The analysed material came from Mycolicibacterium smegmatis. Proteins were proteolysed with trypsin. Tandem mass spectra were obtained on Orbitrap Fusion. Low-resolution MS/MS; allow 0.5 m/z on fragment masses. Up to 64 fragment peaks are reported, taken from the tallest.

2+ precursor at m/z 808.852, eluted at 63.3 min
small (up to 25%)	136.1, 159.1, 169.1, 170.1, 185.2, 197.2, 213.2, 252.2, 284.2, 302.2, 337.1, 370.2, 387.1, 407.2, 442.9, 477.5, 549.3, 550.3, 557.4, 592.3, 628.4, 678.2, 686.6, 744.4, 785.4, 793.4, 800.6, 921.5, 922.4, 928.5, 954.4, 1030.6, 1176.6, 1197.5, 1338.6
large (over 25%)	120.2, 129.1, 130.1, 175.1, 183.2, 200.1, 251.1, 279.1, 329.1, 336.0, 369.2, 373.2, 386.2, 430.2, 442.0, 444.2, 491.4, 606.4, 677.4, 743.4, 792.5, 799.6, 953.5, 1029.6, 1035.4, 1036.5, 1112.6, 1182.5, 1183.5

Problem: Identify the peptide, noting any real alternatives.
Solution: DYGVFNEDAGYPNR [very strong]

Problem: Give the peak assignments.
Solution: 120.2 immonium F | 136.1 immonium Y | 175.1 y1 | 251.1 a2 | 279.1 b2 | 336.0 b3 | 369.2 y3-NH3 | 386.2 y3 | 387.1 y3 isotope | 407.2 a4 | 549.3 y4 | 592.3 y10²⁺ | 606.4 y5 | 677.4 y6 | 792.5 y7 | 793.4 y7 isotope | 799.6 precursor-H2O²⁺ | 921.5 y8 | 1035.4 y9 | 1036.5 y9 isotope | 1182.5 y10 | 1338.6 y12

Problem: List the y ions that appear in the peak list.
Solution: y1, y3, y4, y5, y6, y7, y8, y9, y10 and y12.

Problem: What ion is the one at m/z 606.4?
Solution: That's y5 at m/z 606.4, in other words the last 5 residues (GYPNR), charge 1+.

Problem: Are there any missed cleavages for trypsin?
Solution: The peptide contains none.